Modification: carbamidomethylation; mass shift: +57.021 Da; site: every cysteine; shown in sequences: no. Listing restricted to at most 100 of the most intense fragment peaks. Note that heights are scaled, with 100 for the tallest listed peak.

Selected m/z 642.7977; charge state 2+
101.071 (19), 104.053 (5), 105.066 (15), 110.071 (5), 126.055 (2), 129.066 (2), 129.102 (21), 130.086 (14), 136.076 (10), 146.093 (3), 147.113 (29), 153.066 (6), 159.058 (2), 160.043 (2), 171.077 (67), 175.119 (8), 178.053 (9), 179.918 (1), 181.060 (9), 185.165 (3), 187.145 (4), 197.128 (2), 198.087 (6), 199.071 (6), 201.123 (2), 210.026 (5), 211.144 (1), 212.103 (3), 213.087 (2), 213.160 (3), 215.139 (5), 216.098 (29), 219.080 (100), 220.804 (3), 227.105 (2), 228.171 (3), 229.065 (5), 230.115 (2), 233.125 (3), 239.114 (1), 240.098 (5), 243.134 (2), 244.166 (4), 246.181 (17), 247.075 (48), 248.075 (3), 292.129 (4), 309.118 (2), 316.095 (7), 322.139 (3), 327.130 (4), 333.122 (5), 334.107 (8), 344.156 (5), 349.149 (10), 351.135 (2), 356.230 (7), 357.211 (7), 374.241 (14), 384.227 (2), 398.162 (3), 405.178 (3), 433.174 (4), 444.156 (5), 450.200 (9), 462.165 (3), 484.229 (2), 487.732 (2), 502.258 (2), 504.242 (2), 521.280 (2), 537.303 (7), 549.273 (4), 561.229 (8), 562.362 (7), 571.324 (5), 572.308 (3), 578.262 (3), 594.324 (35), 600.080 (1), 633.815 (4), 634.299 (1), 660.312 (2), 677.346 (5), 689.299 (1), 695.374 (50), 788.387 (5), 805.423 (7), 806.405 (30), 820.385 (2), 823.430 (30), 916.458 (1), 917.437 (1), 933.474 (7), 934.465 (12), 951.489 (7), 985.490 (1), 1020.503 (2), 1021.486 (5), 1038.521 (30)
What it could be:
1) DMSQQTGYQVK | firm
Modifications: none
Molecular formula: C53H85N15O20S
Backbone bonds with an ion: 9 of 10
Observed mass: 1283.581 Da
Order taken from the database: D1-M2
Explained peaks: 101.071: Q immonium | 104.053: M immonium | 129.102: y1-H2O | 130.086: y1-NH3 | 136.076: Y immonium | 147.113: y1 | 198.087: int. SQ-H2O | 212.103: int. QT-H2O | 216.098: int. SQ | 219.080: a2 | 228.171: y2-H2O | 229.065: b2-H2O | 230.115: int. QT | 246.181: y2 | 247.075: b2 | 292.129: int. YQ | 316.095: b3-H2O | 322.139: int. TGY | 334.107: b3 | 344.156: int. SQQ | 349.149: int. GYQ | 356.230: y3-H2O | 357.211: y3-NH3 | 374.241: y3 | 444.156: b4-H2O | 450.200: int. QTGY | 462.165: b4 | 537.303: y4 | 594.324: y5 | 695.374: y6 | 805.423: y7-H2O | 806.405: y7-NH3 | 823.430: y7 | 933.474: y8-H2O | 934.465: y8-NH3 | 951.489: y8 | 1020.503: y9-H2O | 1021.486: y9-NH3 | 1038.521: y9

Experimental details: The proteins underwent trypsin digestion. Mass spectrometer: Orbitrap Fusion. Fragment peaks have been charge-reduced to 1+ wherever their charge could be determined.